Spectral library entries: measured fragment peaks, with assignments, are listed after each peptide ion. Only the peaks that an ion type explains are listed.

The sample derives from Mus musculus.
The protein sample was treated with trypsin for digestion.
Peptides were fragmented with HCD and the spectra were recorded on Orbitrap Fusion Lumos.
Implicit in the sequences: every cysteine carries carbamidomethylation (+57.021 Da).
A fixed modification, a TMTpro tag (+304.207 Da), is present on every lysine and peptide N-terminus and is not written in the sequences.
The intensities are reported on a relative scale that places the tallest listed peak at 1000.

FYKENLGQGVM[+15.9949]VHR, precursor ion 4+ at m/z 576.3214
101.071, 44 = Q immonium;
102.055, 45 = E immonium;
110.072, 92 = H immonium;
120.081, 48 = F immonium;
136.076, 198 = Y immonium;
175.119, 225 = y1;
186.088, 54 = int GQ;
226.083, 68 = int EN-H2O;
244.094, 44 = int EN;
305.215, 152 = cleaved tag;
312.178, 132 = y2;
357.690, 55 = y6++;
411.247, 122 = y3;
413.207, 42 = y7-NH3++;
452.284, 283 = b1;
494.285, 239 = y4-CH4SO;
524.329, 658 = b3++;
558.282, 170 = y4;
588.851, 583 = b4++;
593.353, 75 = y5-CH4SO;
615.346, 82 = b2;
645.872, 1000 = b5++;
650.375, 360 = y6-CH4SO;
657.351, 48 = y5;
702.414, 168 = b6++;
714.373, 227 = y6;
722.415, 50 = b7-NH3++;
730.926, 224 = b7++;
778.434, 138 = y7-CH4SO;
794.953, 51 = b8++;
823.467, 100 = b9++;
835.456, 295 = y12-H2O++;
842.433, 89 = y7;
882.426, 53 = y8-NH3;
899.453, 170 = y8
ID confidence: 99%

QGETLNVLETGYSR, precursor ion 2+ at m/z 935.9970
101.071, 123 = Q immonium;
136.076, 563 = Y immonium;
158.092, 142 = y1-NH3;
175.119, 550 = y1;
245.124, 141 = y2-NH3;
305.215, 294 = cleaved tag;
405.279, 217 = a1;
408.187, 115 = y3-NH3;
433.273, 581 = b1;
482.236, 218 = y4;
490.293, 111 = b2;
566.258, 130 = y5-NH3;
583.284, 1000 = y5;
619.337, 596 = b3;
712.328, 212 = y6;
720.385, 277 = b4;
825.409, 402 = y7;
833.470, 204 = b5;
924.479, 213 = y8;
926.991, 157 = parent-H2O++;
947.514, 643 = b6;
1021.499, 212 = y9-NH3;
1038.523, 294 = y9;
1046.582, 364 = b7;
1151.607, 242 = y10;
1159.660, 243 = b8;
1252.651, 455 = y11;
1288.706, 144 = b9;
1381.693, 105 = y12;
1438.718, 604 = y13
ID confidence: 99%

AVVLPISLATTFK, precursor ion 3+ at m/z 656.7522
120.081, 162 = F immonium;
183.150, 130 = int LP-CO;
201.123, 48 = int IS;
211.144, 85 = int LP;
280.166, 382 = int PIS-H2O;
298.177, 160 = int PIS;
305.215, 126 = cleaved tag;
376.252, 110 = b1;
451.320, 416 = y1;
475.321, 283 = b2;
574.389, 386 = b3;
598.389, 314 = y2;
659.478, 39 = a4;
687.474, 1000 = b4;
699.437, 148 = y3;
800.485, 130 = y4;
853.516, 42 = y5-H2O;
871.521, 59 = y5;
897.613, 54 = b6;
966.630, 120 = b7-H2O;
984.643, 32 = b7;
985.647, 33 = b7 isotope
ID confidence: 99%

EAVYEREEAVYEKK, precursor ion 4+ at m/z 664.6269
136.076, 464 = Y immonium;
305.215, 743 = cleaved tag;
434.259, 489 = b1;
451.321, 914 = y1;
505.297, 610 = b2;
506.838, 279 = y3++;
526.790, 336 = b6++;
587.346, 259 = y9+++;
588.369, 699 = y4++;
604.365, 1000 = b3;
637.903, 330 = y5++;
655.832, 389 = b8++;
673.422, 488 = y6++;
737.942, 227 = y7++;
741.421, 283 = y13+++;
767.426, 382 = b4;
802.464, 270 = y8++;
886.935, 289 = b12++;
896.469, 434 = b5;
1034.554, 242 = b6-H2O
ID confidence: 99%

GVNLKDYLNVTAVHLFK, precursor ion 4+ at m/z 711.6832
110.071, 685 = H immonium;
120.081, 136 = F immonium;
136.076, 240 = Y immonium;
171.113, 57 = int AV;
223.156, 111 = int HL-CO;
237.135, 67 = int VH;
251.151, 151 = int HL;
305.215, 131 = cleaved tag;
424.770, 284 = y4++;
451.321, 441 = y1;
461.305, 77 = b2;
560.872, 201 = b5++;
575.348, 121 = b3;
598.390, 1000 = y2;
618.385, 615 = b6++;
699.917, 433 = b7++;
756.460, 406 = b8++;
813.482, 533 = b9++;
848.534, 373 = y4;
863.015, 273 = b10++;
904.534, 192 = b11-H2O++;
913.540, 242 = b11++;
940.054, 206 = b12-H2O++;
947.603, 79 = y5;
949.057, 315 = b12++;
998.592, 198 = b13++;
1119.691, 68 = y7
ID confidence: 99%